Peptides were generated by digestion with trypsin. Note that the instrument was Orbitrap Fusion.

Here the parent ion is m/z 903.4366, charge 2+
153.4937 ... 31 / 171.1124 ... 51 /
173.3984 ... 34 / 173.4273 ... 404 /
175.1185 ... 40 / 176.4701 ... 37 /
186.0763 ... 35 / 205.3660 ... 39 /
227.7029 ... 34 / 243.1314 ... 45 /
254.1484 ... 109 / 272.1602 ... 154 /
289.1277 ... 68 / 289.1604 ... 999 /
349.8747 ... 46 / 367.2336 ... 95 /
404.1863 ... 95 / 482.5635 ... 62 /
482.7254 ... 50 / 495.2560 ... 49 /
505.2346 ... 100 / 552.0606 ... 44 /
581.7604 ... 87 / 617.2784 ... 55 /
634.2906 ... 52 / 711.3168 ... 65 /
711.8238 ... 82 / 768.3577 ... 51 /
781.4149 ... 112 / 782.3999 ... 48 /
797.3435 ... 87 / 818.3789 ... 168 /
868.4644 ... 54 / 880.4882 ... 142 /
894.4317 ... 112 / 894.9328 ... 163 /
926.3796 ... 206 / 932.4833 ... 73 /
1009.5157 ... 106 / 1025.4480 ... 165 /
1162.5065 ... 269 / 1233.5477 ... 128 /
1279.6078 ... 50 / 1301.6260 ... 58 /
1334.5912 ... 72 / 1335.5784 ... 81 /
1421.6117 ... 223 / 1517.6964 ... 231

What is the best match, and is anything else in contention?
GITISTAHVEYETN(deam)NR [0.99]

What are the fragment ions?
{"171.1124": "b2", "175.1185": "y1", "254.1484": "b3-H2O", "272.1602": "b3", "289.1604": "y2", "367.2336": "b4-H2O", "404.1863": "y3", "505.2346": "y4", "581.7604": "y9^2", "617.2784": "y10^2", "711.3168": "y12^2", "711.8238": "y12^2 iso1", "781.4149": "b8", "797.3435": "y6", "818.3789": "y14^2", "880.4882": "b9", "894.4317": "p-H2O^2", "894.9328": "p-NH3^2", "926.3796": "y7", "1009.5157": "b10", "1025.4480": "y8", "1162.5065": "y9", "1233.5477": "y10", "1301.6260": "b12", "1334.5912": "y11", "1421.6117": "y12", "1517.6964": "b14"}

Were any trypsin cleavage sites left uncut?
The peptide contains none.

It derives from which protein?
Elongation factor Tu (tuf, A0ABV1DF22, Enterocloster hominis), residues 61 to 76.